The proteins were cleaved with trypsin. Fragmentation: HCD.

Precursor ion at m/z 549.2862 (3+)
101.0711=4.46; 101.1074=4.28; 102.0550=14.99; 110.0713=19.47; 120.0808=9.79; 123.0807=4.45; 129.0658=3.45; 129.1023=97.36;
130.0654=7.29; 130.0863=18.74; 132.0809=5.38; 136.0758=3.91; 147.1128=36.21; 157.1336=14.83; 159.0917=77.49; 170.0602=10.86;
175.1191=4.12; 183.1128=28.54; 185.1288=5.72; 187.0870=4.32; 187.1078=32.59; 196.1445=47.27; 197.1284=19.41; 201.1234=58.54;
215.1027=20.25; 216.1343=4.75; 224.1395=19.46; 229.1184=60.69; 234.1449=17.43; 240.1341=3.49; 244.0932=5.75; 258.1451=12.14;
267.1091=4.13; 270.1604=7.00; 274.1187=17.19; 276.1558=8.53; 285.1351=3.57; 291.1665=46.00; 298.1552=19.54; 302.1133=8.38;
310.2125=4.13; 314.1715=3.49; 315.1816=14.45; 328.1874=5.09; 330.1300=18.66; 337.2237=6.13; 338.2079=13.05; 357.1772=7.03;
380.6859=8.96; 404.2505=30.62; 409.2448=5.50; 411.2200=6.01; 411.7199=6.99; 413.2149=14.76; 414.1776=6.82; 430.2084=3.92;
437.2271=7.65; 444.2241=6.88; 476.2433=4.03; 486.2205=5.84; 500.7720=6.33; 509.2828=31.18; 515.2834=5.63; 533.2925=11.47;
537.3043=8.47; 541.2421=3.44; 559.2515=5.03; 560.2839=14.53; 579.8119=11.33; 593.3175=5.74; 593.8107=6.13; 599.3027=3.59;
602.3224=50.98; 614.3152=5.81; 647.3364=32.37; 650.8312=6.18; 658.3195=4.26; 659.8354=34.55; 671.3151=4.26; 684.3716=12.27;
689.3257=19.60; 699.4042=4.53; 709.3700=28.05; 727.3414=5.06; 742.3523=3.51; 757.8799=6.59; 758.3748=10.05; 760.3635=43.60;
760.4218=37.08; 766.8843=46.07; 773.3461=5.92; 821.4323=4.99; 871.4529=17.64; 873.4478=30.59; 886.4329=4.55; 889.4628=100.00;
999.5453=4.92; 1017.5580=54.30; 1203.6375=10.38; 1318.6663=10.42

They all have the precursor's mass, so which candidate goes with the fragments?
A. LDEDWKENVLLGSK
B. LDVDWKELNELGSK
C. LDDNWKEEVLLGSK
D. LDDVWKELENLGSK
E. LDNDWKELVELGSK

B fits best. Matched b and y ions: 7 for A, 19 for B, 7 for C, 15 for D and 8 for E.

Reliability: 99%
Marked peaks: [(889.4628, "y(8)"), (129.1023, "y(1)-H2O"), (159.0917, "imm. W"), (229.1184, "b(2)"), (201.1234, "a(2)"), (1017.5580, "y(9)"), (602.3224, "y(10)(2+)"), (766.8843, "y(13)(2+)"), (291.1665, "y(3)"), (760.4218, "y(7)"), (147.1128, "y(1)"), (659.8354, "y(11)(2+)"), (187.1078, "int DV-CO"), (647.3364, "y(6)"), (509.2828, "y(9)(2+)"), (404.2505, "y(4)"), (709.3700, "y(12)(2+)"), (215.1027, "int DV"), (130.0863, "y(1)-NH3"), (330.1300, "int DVD"), (871.4529, "y(8)-H2O"), (234.1449, "y(2)"), (274.1187, "int DW-CO"), (102.0550, "imm. E"), (315.1816, "int WK"), (258.1451, "y(5)-H2O(2+)"), (533.2925, "y(5)"), (1318.6663, "y(11)"), (1203.6375, "y(10)"), (758.3748, "y(13)-NH3(2+)"), (302.1133, "int DW"), (357.1772, "int ELN"), (444.2241, "int WKE"), (757.8799, "y(13)-H2O(2+)"), (500.7720, "y(9)-NH3(2+)"), (650.8312, "y(11)-H2O(2+)"), (593.8107, "y(10)-NH3(2+)"), (486.2205, "int ELNE"), (244.0932, "int NE"), (593.3175, "y(10)-H2O(2+)"), (515.2834, "y(5)-H2O"), (328.1874, "b(3)"), (559.2515, "int DWKE"), (999.5453, "y(9)-H2O"), (216.1343, "y(2)-H2O"), (886.4329, "b(7)"), (101.1074, "imm. K"), (430.2084, "int DWK")]